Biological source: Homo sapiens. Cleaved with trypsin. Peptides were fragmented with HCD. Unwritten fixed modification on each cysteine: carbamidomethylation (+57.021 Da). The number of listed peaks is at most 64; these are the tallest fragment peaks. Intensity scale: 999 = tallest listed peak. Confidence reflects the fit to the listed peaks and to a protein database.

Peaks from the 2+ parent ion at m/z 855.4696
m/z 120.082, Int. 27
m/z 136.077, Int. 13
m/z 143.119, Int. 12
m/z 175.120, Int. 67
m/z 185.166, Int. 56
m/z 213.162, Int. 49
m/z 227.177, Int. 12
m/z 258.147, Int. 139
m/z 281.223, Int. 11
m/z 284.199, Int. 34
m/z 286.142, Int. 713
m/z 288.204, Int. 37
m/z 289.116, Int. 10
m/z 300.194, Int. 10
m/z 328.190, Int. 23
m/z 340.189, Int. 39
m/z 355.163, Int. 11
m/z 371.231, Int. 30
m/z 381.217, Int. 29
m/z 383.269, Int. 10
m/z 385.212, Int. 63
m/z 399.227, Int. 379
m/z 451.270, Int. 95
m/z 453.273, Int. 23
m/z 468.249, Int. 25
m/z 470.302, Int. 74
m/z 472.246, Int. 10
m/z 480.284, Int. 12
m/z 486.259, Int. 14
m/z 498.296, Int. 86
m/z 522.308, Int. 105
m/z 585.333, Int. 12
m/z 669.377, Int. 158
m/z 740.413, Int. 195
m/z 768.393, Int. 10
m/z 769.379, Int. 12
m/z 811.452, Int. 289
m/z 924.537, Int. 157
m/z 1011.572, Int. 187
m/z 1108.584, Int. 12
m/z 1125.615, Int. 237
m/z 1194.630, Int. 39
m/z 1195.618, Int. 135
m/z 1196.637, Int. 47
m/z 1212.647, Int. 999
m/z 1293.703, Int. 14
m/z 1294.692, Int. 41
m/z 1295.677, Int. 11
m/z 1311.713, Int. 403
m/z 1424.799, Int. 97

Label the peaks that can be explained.
175.120 is y1; 288.204 is y2; 451.270 is y3; 522.308 is y4; 669.377 is y5; 740.413 is y6; 811.452 is y7; 924.537 is y8; 1011.572 is y9; 1125.615 is y10; 1212.647 is y11; 1311.713 is y12; 1424.799 is y13; 286.142 is b3; 399.227 is b4; 498.296 is b5; 585.333 is b6; 1108.584 is y10-17; 1194.630 is y11-18; 1195.618 is y11-17; 1293.703 is y12-18; 1294.692 is y12-17; 381.217 is b4-18; 480.284 is b5-18; 768.393 is b8-18; 769.379 is b8-17; 258.147 is a3; 371.231 is a4; 470.302 is a5; 185.166 is int(LV-28); 213.162 is int(LV); 227.177 is int(IL); 284.199 is int(GIL); 289.116 is int(SNS); 300.194 is int(LVS); 383.269 is int(GILV); 120.082 is immonium F; 136.077 is immonium Y

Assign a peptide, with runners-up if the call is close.
DGILVSNSLAAFAYIR
P(correct): 99%
Alternatives: -

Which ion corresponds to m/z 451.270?
The signal at m/z 451.270 is annotated y3: the last 3 residues (YIR), charge 1+.

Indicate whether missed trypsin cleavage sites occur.
Zero missed sites.